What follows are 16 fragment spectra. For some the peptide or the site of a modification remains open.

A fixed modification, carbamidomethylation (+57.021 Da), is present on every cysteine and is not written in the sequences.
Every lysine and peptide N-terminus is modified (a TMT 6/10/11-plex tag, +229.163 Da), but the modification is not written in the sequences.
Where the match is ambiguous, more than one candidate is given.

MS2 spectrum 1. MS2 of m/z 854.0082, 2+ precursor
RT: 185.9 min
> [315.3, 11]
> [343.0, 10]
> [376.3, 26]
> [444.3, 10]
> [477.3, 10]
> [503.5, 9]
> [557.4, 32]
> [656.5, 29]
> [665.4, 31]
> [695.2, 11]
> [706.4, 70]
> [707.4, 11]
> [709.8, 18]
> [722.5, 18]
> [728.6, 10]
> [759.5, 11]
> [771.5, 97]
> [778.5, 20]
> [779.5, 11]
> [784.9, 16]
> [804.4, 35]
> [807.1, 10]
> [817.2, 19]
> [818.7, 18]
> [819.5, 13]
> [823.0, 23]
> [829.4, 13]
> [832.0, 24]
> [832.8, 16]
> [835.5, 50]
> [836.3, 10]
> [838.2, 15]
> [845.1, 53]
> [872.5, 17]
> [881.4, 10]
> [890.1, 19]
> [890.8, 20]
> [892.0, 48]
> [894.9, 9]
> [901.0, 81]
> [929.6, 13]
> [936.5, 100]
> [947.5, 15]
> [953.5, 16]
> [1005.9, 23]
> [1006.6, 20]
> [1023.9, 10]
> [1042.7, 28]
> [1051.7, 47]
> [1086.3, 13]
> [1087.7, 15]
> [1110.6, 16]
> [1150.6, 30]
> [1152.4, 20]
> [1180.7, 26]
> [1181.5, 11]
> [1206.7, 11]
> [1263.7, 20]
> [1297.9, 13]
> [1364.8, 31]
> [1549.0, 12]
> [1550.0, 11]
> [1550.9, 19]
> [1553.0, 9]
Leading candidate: LTIVDTGIGMTK - weak, 50%; or LTLVDTGIGMTK - weak, 50%
Measured neutral mass: 1706.002 Da
Fragment assignments (top candidate): y7 (936.5); b5 (771.5); p-18^2+ (845.1); y6 (835.5); y8 (1051.7); b3 (557.4); y4 (665.4); y11 (1364.8); y9 (1150.6); b4 (656.5); b8 (1042.7); y1 (376.3); y10 (1263.7); y5 (778.5); b6 (872.5); b7 (929.6); a1 (315.3); y5 13C (779.5); y2 (477.3); b2 (444.3)

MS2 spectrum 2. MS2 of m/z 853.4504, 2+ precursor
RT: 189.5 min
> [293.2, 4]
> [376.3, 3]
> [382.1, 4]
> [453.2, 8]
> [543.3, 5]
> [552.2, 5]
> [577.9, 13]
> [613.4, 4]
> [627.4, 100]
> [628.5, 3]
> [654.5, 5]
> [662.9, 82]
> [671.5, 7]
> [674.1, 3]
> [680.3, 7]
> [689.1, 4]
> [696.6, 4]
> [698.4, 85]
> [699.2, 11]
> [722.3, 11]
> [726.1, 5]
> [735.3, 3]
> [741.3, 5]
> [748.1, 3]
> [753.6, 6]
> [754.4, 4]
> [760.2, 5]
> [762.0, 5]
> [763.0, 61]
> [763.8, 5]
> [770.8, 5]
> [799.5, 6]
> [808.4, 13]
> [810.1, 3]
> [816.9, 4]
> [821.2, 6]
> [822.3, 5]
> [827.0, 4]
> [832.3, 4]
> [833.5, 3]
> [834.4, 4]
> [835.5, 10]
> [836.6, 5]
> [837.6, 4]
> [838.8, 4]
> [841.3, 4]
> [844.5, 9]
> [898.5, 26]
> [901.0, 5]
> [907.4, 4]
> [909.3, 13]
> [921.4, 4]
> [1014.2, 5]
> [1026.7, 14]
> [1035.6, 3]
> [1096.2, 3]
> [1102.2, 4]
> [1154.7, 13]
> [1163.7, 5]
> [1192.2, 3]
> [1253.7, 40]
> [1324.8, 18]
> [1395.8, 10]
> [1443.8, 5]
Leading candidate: ELAQQVQQVAAEY - very strong, 99%
From protein: Probable ATP-dependent RNA helicase DDX5 (Ddx5, A0A8I6G4Y3)
Position in protein: 180-192
Measured neutral mass: 1704.886 Da
Fragment assignments: b9 (1253.7); b6 (898.5); b10 (1324.8); b7 (1026.7); y7 (808.4); b8 (1154.7); b11 (1395.8); p-18^2+ (844.5); y4 (453.2); y6 (680.3); b4 (671.5); b5 (799.5); b3 (543.3); b4-17 (654.5); y5 (552.2); y10 (1163.7); y2-18 (293.2); y3 (382.1); y8 (907.4); y9 (1035.6)

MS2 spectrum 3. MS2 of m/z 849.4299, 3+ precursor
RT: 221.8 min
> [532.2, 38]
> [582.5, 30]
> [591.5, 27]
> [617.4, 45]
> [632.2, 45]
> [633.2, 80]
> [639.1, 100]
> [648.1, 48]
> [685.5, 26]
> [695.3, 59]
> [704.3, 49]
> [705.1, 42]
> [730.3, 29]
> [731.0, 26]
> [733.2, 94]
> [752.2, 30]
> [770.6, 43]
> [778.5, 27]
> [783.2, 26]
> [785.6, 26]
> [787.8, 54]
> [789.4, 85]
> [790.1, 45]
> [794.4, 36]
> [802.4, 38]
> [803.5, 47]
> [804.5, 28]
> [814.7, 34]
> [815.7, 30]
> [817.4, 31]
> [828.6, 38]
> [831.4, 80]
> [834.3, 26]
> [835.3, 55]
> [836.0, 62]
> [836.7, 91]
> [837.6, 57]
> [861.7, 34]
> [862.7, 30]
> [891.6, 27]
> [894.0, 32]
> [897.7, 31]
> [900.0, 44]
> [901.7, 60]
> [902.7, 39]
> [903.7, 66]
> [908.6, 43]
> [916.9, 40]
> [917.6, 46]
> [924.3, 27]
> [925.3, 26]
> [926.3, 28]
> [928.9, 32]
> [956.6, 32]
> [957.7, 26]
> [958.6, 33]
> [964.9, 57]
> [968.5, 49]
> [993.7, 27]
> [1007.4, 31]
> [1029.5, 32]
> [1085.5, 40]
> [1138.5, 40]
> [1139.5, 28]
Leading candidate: YPYVEVNSILGIDSAYDQNR with an M+1 precursor - strong, 90%
Measured neutral mass: 2545.268 Da (M+1 peak)
Fragment assignments: b11^2+ (733.2); b12^2+ (789.4); y5 (695.3); y8 (968.5); b10^2+ (704.3); y10 (1138.5); y4 (532.2); y16^2+ (897.7); b15^2+ (926.3); y10 13C (1139.5); b8^2+ (591.5); y14^2+ (783.2)

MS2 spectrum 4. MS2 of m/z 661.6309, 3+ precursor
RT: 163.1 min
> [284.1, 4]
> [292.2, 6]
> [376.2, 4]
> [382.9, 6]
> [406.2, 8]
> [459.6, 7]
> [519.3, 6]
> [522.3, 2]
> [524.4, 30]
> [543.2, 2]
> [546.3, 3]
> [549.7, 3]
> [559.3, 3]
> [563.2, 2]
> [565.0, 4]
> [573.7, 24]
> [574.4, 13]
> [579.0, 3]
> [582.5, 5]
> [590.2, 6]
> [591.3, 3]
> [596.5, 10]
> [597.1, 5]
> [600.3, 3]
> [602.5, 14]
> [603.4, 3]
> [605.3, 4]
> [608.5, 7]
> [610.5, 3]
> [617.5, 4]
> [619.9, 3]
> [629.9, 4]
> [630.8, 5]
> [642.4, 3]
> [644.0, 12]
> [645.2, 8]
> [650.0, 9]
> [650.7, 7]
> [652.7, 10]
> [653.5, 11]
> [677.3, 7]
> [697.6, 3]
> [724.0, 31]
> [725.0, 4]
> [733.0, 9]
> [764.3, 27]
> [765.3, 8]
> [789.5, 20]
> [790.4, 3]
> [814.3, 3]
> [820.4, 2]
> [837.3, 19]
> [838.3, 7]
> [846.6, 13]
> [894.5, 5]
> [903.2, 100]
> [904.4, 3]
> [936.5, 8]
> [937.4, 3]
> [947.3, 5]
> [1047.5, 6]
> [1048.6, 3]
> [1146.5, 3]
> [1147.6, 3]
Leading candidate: GEM(+15.99)SNPGEVCSALNLC - very strong, 99%
From protein: Prosaposin (Psap, P10960)
Position in protein: 123-138
Measured neutral mass: 1981.871 Da
Fragment assignments: b15^2+ (903.2); b12-18^2+ (724.0); b8^2+ (524.4); b5 (764.3); b9^2+ (573.7); b13^2+ (789.5); y7 (837.3); b14^2+ (846.6); b10^2+ (653.5); b12^2+ (733.0); b5 13C (765.3); y3 (406.2); y8 (936.5); y7 13C (838.3); y6 (677.3); y2 (292.2); y4 (519.3); y5 (590.2); y8 13C (937.4); y5 13C (591.3); b9 (1146.5); b3 (563.2); y7-17 (820.4)

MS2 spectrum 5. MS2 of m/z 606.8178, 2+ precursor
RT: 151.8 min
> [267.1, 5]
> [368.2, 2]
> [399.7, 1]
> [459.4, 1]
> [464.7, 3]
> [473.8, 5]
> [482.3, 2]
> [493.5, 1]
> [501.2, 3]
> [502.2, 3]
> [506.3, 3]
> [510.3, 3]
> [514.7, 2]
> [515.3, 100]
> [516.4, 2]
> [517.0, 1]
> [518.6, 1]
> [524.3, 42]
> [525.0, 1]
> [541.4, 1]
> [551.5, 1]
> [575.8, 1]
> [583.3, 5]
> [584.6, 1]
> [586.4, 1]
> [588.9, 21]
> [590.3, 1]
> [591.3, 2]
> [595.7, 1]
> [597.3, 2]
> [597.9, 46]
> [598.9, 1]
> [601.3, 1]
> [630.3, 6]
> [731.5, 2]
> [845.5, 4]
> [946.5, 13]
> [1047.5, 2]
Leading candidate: SVDVTNTTF - very strong, 99%
Measured neutral mass: 1211.621 Da
Fragment assignments: p-18^2+ (597.9); b7 (946.5); b4 (630.3); y5 (583.3); y2 (267.1); b6 (845.5); b5 (731.5); b8 (1047.5); y3 (368.2)

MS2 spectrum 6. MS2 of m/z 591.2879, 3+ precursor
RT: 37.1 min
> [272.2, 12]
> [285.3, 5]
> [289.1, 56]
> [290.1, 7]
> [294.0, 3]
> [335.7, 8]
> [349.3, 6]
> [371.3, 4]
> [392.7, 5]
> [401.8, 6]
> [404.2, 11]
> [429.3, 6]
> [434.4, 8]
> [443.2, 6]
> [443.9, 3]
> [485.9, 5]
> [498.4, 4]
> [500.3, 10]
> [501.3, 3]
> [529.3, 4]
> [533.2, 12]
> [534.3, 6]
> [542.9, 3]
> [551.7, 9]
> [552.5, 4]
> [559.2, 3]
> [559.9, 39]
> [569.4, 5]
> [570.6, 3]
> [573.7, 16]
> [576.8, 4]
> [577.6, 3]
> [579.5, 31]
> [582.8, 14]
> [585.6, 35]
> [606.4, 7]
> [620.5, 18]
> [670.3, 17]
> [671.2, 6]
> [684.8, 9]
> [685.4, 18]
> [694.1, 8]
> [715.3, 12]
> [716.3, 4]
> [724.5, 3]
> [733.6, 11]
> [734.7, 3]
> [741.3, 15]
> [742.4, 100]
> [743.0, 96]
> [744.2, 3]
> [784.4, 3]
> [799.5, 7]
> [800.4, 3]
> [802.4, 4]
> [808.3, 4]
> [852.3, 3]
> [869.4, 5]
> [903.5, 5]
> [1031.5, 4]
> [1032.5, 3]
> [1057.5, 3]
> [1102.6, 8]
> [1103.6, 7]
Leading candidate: AQASQSTQAHEN(+0.98)NR - very strong, 99%
Measured neutral mass: 1770.842 Da
Fragment assignments: b12^2+ (742.4); y2 (289.1); p-18^3+ (585.6); b10^2+ (620.5); y5 (670.3); y6 (741.3); b5 (715.3); y2-17 (272.2); y4 (533.2); y3 (404.2); b12-18^2+ or b12-17^2+ (733.6); b3 (500.3); b11^2+ (684.8); b9^2+ (551.7); y5^2+ (335.7); b9 (1102.6); b13^2+ (799.5); b9 13C (1103.6); y5 13C (671.2); b2 (429.3); y7 (869.4); b7 (903.5); b4-18 (569.4); b5 13C (716.3); b6 (802.4); y9^2+ (529.3); b8 (1031.5); y9 (1057.5); b3 13C (501.3); b6-18 (784.4); b8 13C (1032.5)

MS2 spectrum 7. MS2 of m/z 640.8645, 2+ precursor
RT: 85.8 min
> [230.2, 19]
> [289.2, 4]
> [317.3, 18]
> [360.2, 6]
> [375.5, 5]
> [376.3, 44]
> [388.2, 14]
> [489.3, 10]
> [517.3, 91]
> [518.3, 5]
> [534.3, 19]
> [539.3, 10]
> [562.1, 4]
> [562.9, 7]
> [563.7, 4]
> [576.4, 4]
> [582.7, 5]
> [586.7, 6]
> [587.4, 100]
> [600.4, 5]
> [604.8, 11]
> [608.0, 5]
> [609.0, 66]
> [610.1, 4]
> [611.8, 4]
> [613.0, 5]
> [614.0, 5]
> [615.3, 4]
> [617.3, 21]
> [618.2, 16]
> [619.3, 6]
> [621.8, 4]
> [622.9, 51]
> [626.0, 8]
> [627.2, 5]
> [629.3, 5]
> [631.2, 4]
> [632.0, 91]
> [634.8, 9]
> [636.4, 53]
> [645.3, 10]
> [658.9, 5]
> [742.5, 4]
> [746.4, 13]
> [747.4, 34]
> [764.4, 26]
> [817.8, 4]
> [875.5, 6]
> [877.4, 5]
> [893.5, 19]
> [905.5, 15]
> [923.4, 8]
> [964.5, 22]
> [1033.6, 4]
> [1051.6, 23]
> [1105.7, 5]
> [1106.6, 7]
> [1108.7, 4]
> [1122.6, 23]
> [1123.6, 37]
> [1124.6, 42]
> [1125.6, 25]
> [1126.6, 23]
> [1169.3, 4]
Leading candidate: SAEQPYK - very strong, 99%
Measured neutral mass: 1279.714 Da
Fragment assignments: p-18^2+ (632.0); b3 (517.3); y3 (636.4); y1 (376.3); y4-17 (747.4); y4 (764.4); y6 (964.5); a4 (617.3); y5 (893.5); b1 (317.3); b6 (905.5); b2 (388.2); y4-18 (746.4); y2 (539.3); b4 (645.3); a3 (489.3); a2 (360.2); y5-18 (875.5); a6 (877.4); b3 13C (518.3); b5 (742.5); a1 (289.2)

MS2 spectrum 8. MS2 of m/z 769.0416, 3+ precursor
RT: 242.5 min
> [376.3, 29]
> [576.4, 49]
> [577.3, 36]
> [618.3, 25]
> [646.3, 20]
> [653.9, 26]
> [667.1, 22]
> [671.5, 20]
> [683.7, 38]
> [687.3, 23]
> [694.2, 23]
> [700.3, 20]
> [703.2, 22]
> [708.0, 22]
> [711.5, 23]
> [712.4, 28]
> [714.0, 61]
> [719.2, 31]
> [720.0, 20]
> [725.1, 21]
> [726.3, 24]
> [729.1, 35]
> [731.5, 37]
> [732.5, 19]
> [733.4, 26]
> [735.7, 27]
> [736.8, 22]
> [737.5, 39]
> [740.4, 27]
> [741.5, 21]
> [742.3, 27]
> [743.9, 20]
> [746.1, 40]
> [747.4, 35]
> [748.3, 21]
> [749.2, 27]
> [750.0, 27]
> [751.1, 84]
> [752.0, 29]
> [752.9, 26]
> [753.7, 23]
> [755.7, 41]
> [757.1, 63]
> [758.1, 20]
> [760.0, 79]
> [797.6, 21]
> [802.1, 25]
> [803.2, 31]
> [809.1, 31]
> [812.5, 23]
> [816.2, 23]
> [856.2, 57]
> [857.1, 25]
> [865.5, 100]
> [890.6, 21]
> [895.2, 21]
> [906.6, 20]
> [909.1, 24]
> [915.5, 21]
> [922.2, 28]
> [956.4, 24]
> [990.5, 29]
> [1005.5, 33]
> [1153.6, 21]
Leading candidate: QFLLDSGYFSDNILCHF - strong, 90%
From protein: Mitochondrial 2-oxoglutarate/malate carrier protein (Slc25a11, P97700)
Position in protein: 207-223
Measured neutral mass: 2304.103 Da
Fragment assignments: b13^2+ (865.5); y4 (576.4); b4 (731.5); y8 (1005.5); b12^2+ (809.1); y6 (803.2); b7 (990.5); b14^2+ (922.2); b3 (618.3); y11^2+ (687.3); b6-18 (915.5); b8 (1153.6); b4 13C (732.5)

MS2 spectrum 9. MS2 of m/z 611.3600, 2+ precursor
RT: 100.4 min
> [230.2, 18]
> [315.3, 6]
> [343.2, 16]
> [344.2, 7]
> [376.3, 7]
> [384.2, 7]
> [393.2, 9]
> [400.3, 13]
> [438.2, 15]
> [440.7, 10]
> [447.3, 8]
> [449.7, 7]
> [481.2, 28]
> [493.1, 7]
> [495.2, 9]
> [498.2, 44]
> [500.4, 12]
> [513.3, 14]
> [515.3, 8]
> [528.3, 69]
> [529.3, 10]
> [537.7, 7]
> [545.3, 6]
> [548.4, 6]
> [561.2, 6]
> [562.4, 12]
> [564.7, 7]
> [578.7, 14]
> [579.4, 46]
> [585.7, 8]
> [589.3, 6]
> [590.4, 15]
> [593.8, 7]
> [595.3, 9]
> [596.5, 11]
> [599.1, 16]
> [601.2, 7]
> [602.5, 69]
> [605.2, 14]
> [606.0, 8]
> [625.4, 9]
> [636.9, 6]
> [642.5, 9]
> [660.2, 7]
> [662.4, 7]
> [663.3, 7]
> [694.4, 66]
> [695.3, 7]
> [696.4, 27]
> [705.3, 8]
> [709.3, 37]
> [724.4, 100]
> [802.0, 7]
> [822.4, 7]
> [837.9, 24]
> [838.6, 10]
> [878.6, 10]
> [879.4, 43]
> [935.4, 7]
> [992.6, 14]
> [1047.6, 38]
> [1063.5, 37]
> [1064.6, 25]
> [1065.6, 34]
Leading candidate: LGQPVPPER - very strong, 99%
From protein: glutathione transferase (Gstt3, A0A8I6GKZ0)
Position in protein: 181-189
Measured neutral mass: 1220.705 Da
Fragment assignments: b5 (724.4); b3 (528.3); p-18^2+ (602.5); y6 (694.4); y4 (498.2); y8 (879.4); b8 (1047.6); y4-17 (481.2); a5 (696.4); b1 (343.2); b2 (400.3); a3 (500.4); b3 13C (529.3); y8^2+ (440.7); b4 (625.4); y3-17 (384.2); y7 (822.4); y6 13C (695.3); a1 (315.3)

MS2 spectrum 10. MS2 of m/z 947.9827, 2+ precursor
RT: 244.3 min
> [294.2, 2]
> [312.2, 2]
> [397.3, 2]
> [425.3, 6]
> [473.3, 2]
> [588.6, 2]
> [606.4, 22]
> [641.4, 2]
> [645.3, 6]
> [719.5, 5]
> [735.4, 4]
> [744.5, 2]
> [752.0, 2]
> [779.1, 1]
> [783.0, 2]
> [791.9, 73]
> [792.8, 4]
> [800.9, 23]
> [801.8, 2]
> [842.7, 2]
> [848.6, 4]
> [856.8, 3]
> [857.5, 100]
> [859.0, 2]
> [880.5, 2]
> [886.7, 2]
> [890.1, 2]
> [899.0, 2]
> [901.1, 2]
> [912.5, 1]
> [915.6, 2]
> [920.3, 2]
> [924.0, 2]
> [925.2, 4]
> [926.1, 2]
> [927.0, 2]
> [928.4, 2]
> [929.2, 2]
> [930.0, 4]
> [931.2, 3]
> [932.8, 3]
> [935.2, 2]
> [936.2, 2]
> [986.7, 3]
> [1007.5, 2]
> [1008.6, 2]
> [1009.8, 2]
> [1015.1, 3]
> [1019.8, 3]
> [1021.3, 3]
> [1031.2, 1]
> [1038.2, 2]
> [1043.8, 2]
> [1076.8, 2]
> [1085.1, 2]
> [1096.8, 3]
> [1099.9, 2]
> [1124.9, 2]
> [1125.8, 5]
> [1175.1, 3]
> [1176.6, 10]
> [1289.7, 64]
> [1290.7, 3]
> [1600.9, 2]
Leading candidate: NEPASADDFLPTLIY - strong, 90%
From protein: RAB guanine nucleotide exchange factor 1 (Rabgef1, A0A8I6ABA8)
Position in protein: 331-345
Measured neutral mass: 1893.951 Da
Fragment assignments: b10 (1289.7); b13^2+ (800.9); y5 (606.4); b9 (1176.6); y6 (719.5); y7-18 (848.6); b10 13C (1290.7); b13 (1600.9); b4 (641.4)

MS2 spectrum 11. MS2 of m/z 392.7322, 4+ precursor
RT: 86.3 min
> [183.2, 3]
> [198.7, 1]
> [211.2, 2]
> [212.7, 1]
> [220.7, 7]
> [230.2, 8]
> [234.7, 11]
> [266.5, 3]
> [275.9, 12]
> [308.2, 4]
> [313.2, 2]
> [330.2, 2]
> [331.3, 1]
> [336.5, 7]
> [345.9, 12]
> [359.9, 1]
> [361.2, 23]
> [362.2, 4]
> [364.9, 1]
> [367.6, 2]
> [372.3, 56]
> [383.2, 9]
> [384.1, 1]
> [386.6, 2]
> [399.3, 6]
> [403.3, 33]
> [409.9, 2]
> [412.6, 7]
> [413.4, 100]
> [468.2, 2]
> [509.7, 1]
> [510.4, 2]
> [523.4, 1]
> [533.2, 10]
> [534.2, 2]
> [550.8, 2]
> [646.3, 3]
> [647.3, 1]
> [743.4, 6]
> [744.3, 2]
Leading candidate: THKPLGDWR - very strong, 99%
From protein: Multifunctional fusion protein (Aldh4a1, B4F768)
Position in protein: 559-567
Measured neutral mass: 1566.900 Da
Fragment assignments: b3^2+ or y8^3+ (413.4); y6^2+ (372.3); b7^3+ (403.3); y2 (361.2); b5^3+ (345.9); b2^2+ (234.7); y4 (533.2); y6 (743.4); y2 13C (362.2); y5 (646.3); y7^2+ (550.8); y4 13C (534.2); y6 13C (744.3); b2 (468.2); y5 13C (647.3)

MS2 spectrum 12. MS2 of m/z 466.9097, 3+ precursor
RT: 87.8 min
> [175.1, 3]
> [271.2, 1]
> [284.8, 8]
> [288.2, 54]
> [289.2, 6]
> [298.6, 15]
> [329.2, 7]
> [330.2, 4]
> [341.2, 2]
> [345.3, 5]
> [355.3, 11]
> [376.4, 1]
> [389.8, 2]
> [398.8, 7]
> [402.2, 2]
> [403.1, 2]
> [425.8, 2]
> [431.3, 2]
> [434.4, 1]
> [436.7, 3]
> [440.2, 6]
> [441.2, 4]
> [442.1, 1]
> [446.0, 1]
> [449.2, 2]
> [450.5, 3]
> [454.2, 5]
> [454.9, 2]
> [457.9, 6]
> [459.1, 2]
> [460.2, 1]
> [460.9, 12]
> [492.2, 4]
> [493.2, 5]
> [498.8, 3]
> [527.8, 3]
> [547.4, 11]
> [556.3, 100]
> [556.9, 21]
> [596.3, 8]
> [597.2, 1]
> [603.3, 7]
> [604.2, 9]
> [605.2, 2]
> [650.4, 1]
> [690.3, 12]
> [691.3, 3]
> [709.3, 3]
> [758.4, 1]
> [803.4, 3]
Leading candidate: N(+0.98)GGHLSEADIR - very strong, 98%
From protein: Thymidine phosphorylase (Tymp, Q5FVR2)
Position in protein: 38-48
Measured neutral mass: 1397.707 Da
Fragment assignments: b9^2+ (556.3); y2 (288.2); b4^2+ (298.6); y6 (690.3); p-18^3+ (460.9); b5^2+ (355.3); b9-18^2+ (547.4); b10-18^2+ or b10-17^2+ (604.2); b4 (596.3); b6^2+ (398.8); y5 (603.3); b7-18^2+ (454.2); b1 (345.3); y6 13C (691.3); y7 (803.4); y10^2+ (527.8); b8^2+ (498.8); y1 (175.1); b5 (709.3); b3 (459.1); b2 (402.2); b4 13C (597.2)

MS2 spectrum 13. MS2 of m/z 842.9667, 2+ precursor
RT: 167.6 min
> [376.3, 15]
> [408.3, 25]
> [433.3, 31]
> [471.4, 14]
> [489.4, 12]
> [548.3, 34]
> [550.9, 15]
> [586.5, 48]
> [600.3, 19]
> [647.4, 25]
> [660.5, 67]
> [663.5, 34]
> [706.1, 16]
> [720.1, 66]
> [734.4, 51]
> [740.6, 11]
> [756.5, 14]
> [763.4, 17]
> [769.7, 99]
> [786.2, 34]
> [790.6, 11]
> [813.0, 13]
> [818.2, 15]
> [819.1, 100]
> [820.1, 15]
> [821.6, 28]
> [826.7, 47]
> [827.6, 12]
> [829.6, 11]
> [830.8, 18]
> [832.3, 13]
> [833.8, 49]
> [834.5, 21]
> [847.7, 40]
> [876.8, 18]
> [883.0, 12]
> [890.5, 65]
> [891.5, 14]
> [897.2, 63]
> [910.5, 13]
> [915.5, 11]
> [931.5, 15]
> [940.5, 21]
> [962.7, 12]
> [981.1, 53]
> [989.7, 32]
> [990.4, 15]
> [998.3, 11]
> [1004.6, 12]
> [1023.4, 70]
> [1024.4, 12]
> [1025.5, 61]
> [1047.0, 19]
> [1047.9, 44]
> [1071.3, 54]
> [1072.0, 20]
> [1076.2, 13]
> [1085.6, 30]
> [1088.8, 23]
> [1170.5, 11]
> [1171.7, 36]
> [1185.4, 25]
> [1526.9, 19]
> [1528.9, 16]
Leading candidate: LQEYFDGNLK - very strong, 99%
From protein: Protein disulfide-isomerase A3 (Pdia3, P11598)
Position in protein: 353-362
Measured neutral mass: 1683.919 Da
Fragment assignments: y4 (660.5); b6 (1025.5); p-18^2+ (833.8); y7 (1085.6); b3 (600.3); b4 (763.4); y1 (376.3); b2 (471.4); b5 (910.5); y2 (489.4)

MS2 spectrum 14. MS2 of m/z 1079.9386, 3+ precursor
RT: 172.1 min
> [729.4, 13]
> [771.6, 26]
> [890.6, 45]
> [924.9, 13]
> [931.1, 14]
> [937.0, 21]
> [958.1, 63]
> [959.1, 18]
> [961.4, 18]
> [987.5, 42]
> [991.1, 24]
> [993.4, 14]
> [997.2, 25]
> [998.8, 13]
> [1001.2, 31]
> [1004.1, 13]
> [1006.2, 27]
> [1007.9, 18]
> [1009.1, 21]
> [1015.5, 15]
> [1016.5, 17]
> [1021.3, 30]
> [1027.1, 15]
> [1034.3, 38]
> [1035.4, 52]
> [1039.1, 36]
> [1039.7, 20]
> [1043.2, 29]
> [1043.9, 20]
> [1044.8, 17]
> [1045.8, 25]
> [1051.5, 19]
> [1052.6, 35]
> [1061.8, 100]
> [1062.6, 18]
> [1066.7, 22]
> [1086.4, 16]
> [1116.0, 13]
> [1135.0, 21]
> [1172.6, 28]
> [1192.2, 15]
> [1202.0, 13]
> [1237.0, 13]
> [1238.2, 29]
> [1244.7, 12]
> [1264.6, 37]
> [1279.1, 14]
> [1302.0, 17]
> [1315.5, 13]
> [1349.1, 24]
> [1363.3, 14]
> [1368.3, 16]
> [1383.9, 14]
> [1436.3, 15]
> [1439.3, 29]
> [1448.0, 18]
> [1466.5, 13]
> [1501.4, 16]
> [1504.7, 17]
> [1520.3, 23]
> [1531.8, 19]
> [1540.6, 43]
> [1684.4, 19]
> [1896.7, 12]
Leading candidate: IQEEGTEVELTGKGATEITTTITK with an M+1 precursor - moderate, 70%; or another sequence or form - very weak, 30%
Measured neutral mass: 3236.794 Da (M+1 peak)
Fragment assignments: y16^2+ (1061.8); y16-18^2+ (1052.6); b15^2+ (1001.2); b18^2+ (1172.6); y15^2+ (997.2); b13^2+ (937.0); b16^2+ (1051.5); y23^2+ (1448.0); b7 (1016.5); y22^2+ (1383.9); b17^2+ (1116.0); b4 (729.4); b9 (1244.7)

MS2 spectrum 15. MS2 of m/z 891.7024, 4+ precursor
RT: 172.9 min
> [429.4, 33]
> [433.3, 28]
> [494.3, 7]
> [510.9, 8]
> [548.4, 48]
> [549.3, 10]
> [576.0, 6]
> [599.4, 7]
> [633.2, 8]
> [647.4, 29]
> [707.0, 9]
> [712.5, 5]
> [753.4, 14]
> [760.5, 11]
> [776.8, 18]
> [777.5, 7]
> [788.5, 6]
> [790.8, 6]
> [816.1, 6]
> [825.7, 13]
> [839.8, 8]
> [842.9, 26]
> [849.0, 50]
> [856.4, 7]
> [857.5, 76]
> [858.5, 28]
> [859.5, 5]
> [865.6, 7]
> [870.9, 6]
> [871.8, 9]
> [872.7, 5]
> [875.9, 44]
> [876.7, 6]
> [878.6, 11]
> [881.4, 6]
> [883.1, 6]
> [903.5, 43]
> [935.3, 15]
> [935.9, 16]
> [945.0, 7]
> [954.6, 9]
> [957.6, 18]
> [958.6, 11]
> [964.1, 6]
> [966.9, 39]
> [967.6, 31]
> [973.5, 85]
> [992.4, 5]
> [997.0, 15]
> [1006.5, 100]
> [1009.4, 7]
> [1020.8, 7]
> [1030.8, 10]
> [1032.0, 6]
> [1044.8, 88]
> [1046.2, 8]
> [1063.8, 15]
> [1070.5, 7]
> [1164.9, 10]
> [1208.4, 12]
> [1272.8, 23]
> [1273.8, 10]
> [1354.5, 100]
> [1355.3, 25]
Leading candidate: GTHM(+15.99)EN(+0.98)AYDFYKPNLASEYPLVDGK - strong, 90%
From protein: Hydroxymethylglutaryl-CoA synthase, mitochondrial (Hmgcs2, P22791)
Position in protein: 232-256
Measured neutral mass: 3562.780 Da
Fragment assignments: b22^3+ or b13-18^2+ (1006.5); b19^2+ (1354.5); b23^3+ (1044.8); b21^3+ (973.5); y6 (857.5); b18^3+ (849.0); y3 (548.4); b19^3+ (903.5); b12^2+ (966.9); y6^2+ (429.4); y4 (647.4); y6 13C (858.5); y2 (433.3); b18^2+ (1272.8); b16^3+ (776.8); b24^3+ or b14-18^2+ (1063.8); b15^3+ (753.4); b17^2+ (1208.4); y5 (760.5); b16^2+ (1164.9); y3 13C (549.3); b10^2+ (707.0); b9^2+ (633.2); y7^2+ (510.9); b7^2+ (494.3); y7 (1020.8); b11^2+ (788.5)

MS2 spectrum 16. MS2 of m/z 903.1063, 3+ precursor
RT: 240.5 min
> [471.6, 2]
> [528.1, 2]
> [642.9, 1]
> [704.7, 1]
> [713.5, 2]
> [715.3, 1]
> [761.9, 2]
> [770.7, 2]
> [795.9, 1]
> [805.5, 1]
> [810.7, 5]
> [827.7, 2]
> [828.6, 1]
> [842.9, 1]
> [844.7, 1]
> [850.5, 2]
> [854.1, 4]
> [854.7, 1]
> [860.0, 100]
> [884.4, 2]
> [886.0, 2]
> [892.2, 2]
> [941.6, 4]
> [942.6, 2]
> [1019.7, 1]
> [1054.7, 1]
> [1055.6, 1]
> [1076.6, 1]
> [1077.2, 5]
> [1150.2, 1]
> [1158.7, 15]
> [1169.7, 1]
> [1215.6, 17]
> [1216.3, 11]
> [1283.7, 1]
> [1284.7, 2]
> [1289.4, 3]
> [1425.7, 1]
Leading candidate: EIENLILNDPDFQHEDYNFL - strong, 90%
From protein: Peroxisomal acyl-coenzyme A oxidase 1 (Acox1, P07872)
Position in protein: 35-54
Measured neutral mass: 2706.297 Da
Fragment assignments: b6 (941.6); b13^2+ (886.0); b6 13C (942.6); b6^2+ (471.6)

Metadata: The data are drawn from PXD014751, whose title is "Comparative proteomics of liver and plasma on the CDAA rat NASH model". This one is from Rattus norvegicus. The protease here was trypsin. Recorded with CID fragmentation (instrument: Orbitrap Fusion Lumos). The fragment scans are low resolution (about ±0.5 m/z).